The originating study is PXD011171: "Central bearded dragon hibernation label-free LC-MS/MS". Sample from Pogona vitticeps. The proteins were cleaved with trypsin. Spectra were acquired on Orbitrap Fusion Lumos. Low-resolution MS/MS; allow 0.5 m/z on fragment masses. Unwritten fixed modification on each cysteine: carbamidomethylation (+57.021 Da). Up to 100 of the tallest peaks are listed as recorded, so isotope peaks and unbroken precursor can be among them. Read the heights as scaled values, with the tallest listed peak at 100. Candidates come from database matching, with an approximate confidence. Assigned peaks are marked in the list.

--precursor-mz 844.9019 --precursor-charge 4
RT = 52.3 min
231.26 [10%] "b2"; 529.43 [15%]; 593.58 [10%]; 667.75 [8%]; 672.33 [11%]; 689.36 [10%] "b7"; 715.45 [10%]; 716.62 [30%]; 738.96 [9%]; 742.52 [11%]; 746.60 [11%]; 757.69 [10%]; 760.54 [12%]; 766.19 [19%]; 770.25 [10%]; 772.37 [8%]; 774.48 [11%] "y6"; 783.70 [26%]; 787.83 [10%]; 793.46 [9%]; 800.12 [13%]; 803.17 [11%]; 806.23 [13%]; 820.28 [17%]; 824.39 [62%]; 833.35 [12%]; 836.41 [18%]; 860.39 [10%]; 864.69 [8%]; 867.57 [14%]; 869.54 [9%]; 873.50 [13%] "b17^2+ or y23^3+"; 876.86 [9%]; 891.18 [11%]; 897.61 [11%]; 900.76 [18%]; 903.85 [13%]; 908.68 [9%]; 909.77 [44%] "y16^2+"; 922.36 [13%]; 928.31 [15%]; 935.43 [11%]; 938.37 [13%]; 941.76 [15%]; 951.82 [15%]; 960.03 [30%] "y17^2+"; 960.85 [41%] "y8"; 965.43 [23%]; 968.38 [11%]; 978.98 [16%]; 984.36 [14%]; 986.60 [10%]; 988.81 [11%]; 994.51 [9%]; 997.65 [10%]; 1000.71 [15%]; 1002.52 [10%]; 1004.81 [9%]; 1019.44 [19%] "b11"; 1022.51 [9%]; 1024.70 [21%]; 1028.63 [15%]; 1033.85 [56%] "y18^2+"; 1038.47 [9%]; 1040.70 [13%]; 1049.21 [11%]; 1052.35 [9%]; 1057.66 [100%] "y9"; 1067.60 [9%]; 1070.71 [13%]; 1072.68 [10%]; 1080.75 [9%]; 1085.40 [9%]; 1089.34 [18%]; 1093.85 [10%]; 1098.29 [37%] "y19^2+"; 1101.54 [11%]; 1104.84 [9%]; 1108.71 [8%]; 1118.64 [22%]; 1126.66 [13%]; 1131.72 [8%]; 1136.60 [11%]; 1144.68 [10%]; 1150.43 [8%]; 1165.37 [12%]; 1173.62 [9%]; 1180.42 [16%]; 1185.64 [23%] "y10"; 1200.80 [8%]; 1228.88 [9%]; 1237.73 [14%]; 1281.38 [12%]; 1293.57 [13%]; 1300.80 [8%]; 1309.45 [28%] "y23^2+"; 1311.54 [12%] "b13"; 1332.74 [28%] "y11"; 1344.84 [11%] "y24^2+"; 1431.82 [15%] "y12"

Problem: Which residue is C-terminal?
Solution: Arginine (R).

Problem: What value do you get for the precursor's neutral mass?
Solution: Subtract 1.00728 from the m/z and multiply the result by 4: 3375.578 Da.

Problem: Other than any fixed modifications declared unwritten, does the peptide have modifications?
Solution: Negative.

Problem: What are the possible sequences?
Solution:
- TEDGTANAGSDYEFTEGTVVFKPGETQKEIR | confident